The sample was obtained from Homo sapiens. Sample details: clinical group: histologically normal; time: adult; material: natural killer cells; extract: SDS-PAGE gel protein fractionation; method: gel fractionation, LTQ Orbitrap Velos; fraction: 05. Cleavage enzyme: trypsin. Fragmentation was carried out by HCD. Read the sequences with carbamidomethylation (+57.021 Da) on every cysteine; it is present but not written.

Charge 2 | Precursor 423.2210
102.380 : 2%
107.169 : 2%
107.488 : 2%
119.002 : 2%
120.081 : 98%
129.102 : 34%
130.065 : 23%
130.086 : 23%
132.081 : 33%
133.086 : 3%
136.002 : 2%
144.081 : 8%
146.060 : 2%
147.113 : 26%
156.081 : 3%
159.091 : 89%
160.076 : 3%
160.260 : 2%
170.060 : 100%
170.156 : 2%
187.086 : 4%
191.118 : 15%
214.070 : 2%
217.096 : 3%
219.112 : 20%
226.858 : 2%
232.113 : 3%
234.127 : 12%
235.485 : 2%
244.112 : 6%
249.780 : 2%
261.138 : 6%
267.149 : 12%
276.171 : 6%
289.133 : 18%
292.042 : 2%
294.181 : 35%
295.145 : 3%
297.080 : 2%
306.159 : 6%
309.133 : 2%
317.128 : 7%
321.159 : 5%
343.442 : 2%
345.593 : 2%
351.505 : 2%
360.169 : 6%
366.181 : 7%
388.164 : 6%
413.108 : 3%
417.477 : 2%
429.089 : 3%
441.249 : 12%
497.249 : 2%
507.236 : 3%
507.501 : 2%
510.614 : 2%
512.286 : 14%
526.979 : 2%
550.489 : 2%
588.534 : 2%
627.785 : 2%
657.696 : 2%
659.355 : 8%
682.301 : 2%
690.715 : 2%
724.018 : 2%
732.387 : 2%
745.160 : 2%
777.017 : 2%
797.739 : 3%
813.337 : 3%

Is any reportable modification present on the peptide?
No reportable modification.

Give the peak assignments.
120.081 → imm(F)
159.091 → imm(W)
294.181 → y2
129.102 → y1-H2O
147.113 → y1
130.086 → y1-NH3
219.112 → FA internal
191.118 → FA-CO internal
512.286 → y4
441.249 → y3
267.149 → FF-CO internal
659.355 → y5
366.181 → FAF internal
306.159 → a2
276.171 → y2-H2O
295.145 → FF internal

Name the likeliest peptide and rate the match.
WFAFFK
Assignment confidence: very high